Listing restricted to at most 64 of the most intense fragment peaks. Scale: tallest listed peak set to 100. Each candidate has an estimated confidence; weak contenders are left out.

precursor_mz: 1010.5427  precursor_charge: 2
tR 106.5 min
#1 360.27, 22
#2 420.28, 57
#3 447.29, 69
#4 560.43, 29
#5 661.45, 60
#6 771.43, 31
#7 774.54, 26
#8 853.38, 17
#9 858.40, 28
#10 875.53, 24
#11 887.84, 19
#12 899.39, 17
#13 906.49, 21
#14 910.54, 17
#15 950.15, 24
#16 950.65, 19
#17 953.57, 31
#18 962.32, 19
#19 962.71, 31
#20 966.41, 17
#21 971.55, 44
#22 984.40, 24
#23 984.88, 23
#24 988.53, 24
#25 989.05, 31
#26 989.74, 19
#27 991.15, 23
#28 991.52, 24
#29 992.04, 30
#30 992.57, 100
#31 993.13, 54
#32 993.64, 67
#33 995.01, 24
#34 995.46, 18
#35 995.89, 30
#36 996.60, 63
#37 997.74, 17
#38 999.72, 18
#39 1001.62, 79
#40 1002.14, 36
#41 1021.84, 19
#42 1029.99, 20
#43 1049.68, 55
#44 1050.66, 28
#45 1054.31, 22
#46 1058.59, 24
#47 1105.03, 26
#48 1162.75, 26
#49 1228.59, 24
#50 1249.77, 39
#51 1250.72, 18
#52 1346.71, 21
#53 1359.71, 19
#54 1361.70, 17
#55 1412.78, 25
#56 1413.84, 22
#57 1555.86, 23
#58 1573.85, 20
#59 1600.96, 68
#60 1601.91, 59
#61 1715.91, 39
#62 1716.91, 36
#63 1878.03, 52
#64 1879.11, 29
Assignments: y5 or b3 (661.45); b5-H2O (953.57); y8 (962.71); b5 (971.55); parent-H2O++ (1001.62); y9 (1049.68); y9 M+1 (1050.66); b6 (1058.59); y11 (1359.71)
Best candidate: EVK[iTRAQ8plex]YFSFPGELLMR
Estimated confidence: 50%
Neutral mass: 2019.071 Da

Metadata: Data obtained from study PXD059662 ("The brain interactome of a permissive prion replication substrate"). Organism of origin: Mus musculus. The enzyme used for digestion was trypsin. Mass spectrometer Orbitrap Fusion, fragmentation CID. MS2 resolution: low (0.5 m/z tolerance).